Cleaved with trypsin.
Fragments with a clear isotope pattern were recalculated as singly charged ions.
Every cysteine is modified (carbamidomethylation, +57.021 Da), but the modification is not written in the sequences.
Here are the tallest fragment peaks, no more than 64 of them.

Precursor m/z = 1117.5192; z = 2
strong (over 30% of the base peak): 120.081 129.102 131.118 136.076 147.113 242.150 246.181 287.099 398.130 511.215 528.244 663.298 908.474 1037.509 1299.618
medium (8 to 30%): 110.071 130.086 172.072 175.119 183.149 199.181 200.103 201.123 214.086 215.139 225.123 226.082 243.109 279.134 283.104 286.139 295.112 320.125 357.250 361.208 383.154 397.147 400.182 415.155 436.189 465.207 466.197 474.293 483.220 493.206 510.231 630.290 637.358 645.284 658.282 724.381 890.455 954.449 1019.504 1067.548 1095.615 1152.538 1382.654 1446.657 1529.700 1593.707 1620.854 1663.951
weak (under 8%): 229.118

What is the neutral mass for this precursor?
From (m/z − 1.00728) × 2 we get 2233.024 Da.

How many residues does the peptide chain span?
Length: 19 residues.

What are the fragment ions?
| m/z | ion |
|---|---|
| 120.081 | imm. F |
| 129.102 | y1-H2O |
| 130.086 | y1-NH3 |
| 136.076 | imm. Y |
| 147.113 | y1 |
| 172.072 | int(NG) |
| 201.123 | int(DI-CO) |
| 225.123 | b2-NH3 |
| 229.118 | int(DI) |
| 242.150 | b2 |
| 243.109 | int(QN) |
| 246.181 | y2 |
| 286.139 | int(GDI) |
| 287.099 | int(NGD) |
| 295.112 | int(FM[Oxidation]) |
| 361.208 | y3 |
| 400.182 | int(NGDI) |
| 415.155 | int(QNGD) |
| 474.293 | y4 |
| 510.231 | b5-H2O |
| 511.215 | b5-NH3 |
| 528.244 | b5 |
| 637.358 | y5 |
| 663.298 | int(PSSYLD) |
| 724.381 | y6 |
| 890.455 | y8-H2O |
| 908.474 | y8 |
| 1019.504 | y9-H2O |
| 1037.509 | y9 |
| 1152.538 | y10 |
| 1299.618 | y11 |
| 1382.654 | y12-CH4SO |
| 1446.657 | y12 |
| 1593.707 | y13 |

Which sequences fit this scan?
IQNGDIFM[Oxidation]FDEPSSYLDVK
Chance of being right: 99%